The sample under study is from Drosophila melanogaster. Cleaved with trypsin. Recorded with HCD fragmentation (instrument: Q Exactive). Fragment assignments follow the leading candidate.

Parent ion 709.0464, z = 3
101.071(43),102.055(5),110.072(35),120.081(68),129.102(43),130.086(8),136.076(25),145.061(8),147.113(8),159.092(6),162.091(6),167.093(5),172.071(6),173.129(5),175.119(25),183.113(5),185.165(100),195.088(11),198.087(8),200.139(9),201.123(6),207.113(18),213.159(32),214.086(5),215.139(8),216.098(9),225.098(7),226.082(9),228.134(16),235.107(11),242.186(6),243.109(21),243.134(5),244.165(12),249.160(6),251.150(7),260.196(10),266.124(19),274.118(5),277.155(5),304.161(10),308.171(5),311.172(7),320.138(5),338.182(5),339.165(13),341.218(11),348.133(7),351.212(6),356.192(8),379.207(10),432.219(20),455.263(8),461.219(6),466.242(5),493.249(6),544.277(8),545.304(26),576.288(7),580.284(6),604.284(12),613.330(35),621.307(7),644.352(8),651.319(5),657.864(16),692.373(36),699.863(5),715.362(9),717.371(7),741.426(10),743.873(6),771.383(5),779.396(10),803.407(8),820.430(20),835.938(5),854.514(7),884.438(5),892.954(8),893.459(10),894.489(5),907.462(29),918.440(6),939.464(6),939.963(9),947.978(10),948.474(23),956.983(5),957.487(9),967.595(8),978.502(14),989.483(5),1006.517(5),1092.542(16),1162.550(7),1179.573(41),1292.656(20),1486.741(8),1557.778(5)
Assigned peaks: y1 +R (175.12); y2 +E (304.16); y3 +Q (432.22); y4 +L (545.30); y5 +F (692.37); y6 +Q (820.43); y7 +S (907.46); y8 +A (978.50); y9 +N (1092.54); y10 +S (1179.57); y11 +L (1292.66); y12++ +H (715.36); y13 +G (1486.74); y13++ (743.87); y14 +A (1557.78); y14++ (779.40); y15++ +I (835.94); y16++ +N (892.95); y17++ +Q (956.98); y18++ +V (1006.52); b2 +LV (213.16); b3 +Q (341.22); b4 +N (455.26); b14++ (717.37); y6-NH3 (803.41); y10-NH3 (1162.55); y16-NH3++ (884.44); y17-H2O++ (947.98); y17-NH3++ (948.47); a2 (185.17); int GH-CO (167.09); int LS-CO (173.13); int LS-H2O (183.11); int GH (195.09); int SQ-H2O (198.09); int VQ-CO (200.14); int LS (201.12); int SQ (216.10); int VQ (228.13); int QN (243.11); int HL (251.15); int AGH (266.12); int GHL (308.17); int HLS (338.18); int QNI (356.19); int IAGH (379.21); Q immonium (101.07); E immonium (102.06); H immonium (110.07); F immonium (120.08); y16++ isotope (893.46); y17++ isotope (957.49)
Candidate: LVQNIAGHLSNASQFLQER
Confidence: very strong
Mods: none; Elemental formula: C92H149N29O29; Bonds covered: 18 of 18; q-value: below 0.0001; Protein: Catalase (Cat, P17336); Location: 460-478; Species: Drosophila melanogaster; Neutral mass: 2124.117 Da; Residues the ladder does not order: none